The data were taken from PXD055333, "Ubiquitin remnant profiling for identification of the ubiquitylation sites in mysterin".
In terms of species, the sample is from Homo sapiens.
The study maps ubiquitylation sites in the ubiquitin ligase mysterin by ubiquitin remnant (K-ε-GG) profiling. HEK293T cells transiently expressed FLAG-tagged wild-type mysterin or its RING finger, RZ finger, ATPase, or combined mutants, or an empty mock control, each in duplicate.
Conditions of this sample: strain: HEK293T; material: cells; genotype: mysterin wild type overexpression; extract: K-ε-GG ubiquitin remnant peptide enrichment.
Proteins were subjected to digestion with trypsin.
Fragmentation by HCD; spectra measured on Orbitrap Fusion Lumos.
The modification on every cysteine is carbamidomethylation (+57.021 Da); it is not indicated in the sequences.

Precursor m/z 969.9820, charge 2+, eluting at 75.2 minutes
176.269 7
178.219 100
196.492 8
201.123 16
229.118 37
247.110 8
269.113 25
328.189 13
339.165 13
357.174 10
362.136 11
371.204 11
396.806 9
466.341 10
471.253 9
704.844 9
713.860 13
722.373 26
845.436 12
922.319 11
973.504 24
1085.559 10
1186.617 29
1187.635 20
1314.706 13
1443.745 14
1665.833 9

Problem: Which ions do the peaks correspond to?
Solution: 201.123 -> a2, 229.118 -> b2, 269.113 -> y2, 328.189 -> b3, 339.165 -> internal-QVE-H2O, 357.174 -> internal-QVE, 845.436 -> b6, 973.504 -> b7, 1186.617 -> b9, 1314.706 -> b10

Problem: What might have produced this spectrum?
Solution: DLVK(gg)QFQNVQQVEYS
How sure: 99%

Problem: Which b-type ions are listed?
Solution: b2, b3, b6, b7, b9 and b10.